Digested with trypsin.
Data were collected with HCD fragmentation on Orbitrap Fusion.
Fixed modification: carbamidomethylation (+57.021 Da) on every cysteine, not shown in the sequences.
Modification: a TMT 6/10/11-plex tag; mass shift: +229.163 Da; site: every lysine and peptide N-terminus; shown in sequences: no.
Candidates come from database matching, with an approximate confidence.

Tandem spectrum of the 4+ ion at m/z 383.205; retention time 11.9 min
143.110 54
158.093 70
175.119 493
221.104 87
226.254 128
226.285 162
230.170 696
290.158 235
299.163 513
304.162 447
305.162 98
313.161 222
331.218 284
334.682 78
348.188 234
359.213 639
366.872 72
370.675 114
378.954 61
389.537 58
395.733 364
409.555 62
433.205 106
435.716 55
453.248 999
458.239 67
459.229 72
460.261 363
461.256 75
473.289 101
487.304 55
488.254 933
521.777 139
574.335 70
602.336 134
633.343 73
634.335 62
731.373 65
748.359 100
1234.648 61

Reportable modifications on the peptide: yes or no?
No.

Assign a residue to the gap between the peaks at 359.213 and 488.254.
With a residue mass of 129.043, glutamate (E) matches the gap of 129.041.

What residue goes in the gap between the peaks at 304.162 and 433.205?
Taking the difference yields 129.043, in agreement with glutamate (E), residue mass 129.043.

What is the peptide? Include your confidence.
EEHDKEER
ID confidence: 99%
Could also be: none

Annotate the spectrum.
y1-NH3 (158.093), y1 (175.119), tag ion (230.170), y2 (304.162), b3^2+ (313.161), a1 (331.218), y6^3+ (348.188), b1 (359.213), b4^2+ (370.675), y4^2+ (395.733), b6^3+ (409.555), y3 (433.205), y5^2+ (453.248), a2 (460.261), b2 (488.254), y6^2+ (521.777), internal DKE (602.336), internal DKEE (731.373)

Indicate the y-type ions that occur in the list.
y1, y2, y3, y4, y5 and y6.

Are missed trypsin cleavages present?
1, C-terminal to K5.

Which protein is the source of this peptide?
Epsin-1 (EPN1, Q9Y6I3), residues 222 to 229.

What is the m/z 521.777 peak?
That peak, m/z 521.777, is y6^2+: the last 6 residues (HDKEER), charge 2+.